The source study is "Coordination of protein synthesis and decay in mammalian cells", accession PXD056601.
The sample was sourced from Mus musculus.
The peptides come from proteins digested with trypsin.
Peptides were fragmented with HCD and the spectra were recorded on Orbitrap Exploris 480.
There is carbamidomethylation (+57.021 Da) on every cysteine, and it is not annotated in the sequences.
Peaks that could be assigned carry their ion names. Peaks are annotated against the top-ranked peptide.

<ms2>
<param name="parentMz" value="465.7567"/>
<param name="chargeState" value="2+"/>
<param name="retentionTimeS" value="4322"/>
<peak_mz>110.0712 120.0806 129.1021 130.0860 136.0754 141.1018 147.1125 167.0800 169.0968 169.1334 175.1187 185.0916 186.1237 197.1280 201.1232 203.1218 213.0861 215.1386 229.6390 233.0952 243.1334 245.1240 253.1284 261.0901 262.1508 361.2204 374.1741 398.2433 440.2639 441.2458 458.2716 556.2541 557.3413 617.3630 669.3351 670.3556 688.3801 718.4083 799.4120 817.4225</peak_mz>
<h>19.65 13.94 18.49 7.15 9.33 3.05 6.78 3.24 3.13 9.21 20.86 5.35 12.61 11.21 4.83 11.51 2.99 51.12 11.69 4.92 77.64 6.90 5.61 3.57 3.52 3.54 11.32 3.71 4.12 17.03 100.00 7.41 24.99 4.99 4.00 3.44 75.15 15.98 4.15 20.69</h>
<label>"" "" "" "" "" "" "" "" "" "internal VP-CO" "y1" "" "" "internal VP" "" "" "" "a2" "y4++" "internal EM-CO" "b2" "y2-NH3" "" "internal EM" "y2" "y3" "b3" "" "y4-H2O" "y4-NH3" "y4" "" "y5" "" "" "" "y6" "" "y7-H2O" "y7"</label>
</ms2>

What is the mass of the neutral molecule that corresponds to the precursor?
929.499 Da, obtained as 2 × (m/z − 1.00728).

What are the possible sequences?
LEMVPVSR (99%)

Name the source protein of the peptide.
Tether containing UBX domain for GLUT4 (Aspscr1, Q8VBT9), residues 76 to 83.

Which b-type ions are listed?
b2 and b3.